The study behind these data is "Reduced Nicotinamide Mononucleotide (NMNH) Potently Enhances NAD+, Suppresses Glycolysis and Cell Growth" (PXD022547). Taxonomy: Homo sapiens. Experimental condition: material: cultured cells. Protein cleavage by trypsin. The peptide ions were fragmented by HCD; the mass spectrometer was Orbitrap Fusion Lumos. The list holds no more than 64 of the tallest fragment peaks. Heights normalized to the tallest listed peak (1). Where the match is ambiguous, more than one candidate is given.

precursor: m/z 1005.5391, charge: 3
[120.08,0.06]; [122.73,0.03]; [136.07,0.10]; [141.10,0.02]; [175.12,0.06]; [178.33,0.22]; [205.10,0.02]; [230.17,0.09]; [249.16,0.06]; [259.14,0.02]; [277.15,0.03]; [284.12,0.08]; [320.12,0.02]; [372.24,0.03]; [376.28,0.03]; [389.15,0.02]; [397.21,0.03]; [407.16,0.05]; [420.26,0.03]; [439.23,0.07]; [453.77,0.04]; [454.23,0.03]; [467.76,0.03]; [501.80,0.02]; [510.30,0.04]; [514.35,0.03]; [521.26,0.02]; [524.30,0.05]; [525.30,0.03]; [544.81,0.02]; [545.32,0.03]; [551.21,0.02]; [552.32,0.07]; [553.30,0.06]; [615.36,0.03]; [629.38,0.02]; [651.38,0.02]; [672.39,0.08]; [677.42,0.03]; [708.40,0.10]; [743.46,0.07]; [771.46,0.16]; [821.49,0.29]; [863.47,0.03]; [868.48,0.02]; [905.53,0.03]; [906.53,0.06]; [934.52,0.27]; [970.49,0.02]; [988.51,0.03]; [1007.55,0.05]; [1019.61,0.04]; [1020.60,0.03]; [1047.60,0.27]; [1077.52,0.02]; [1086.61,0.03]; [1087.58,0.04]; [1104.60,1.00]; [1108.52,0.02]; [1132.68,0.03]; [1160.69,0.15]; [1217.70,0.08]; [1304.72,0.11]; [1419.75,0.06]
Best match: AADK(tmt)GVYIIGSSGFDSIPADLGVIYTR
How sure: 0.99
Matched intensity: 78%
Backbone bonds with an ion: 16 of 26
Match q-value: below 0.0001
Protein: Saccharopine dehydrogenase-like oxidoreductase (SCCPDH, Q8NBX0)
Species: Homo sapiens
Observed mass: 3013.595 Da
Peaks accounted for:
  175.12 y1 +R
  439.23 y3 +YT
  552.32 y4 +I
  651.38 y5 +V
  708.40 y6 +G
  821.49 y7 +L
  1007.55 y9 +AD
  1104.60 y10 +P
  1419.75 y13 +DSI
  615.36 b4
  672.39 b5 +G
  771.46 b6 +V
  934.52 b7 +Y
  467.76 b7^2
  1047.60 b8 +I
  524.30 b8^2
  1160.69 b9 +I
  1217.70 b10 +G
  259.14 y2-17
  1087.58 y10-17
  743.46 a6
  906.53 a7
  1019.61 a8
  205.10 GF internal
  249.16 YI-28 internal
  277.15 YI internal
  284.12 PAD internal
  320.12 GFD internal
  397.21 IPAD internal
  407.16 SGFD internal
  454.23 PADLG internal
  514.35 K(tmt)GV internal
  629.38 DK(tmt)GV internal
  677.42 K(tmt)GVY internal
  120.08 F immonium
  136.07 Y immonium
  230.17 whole tag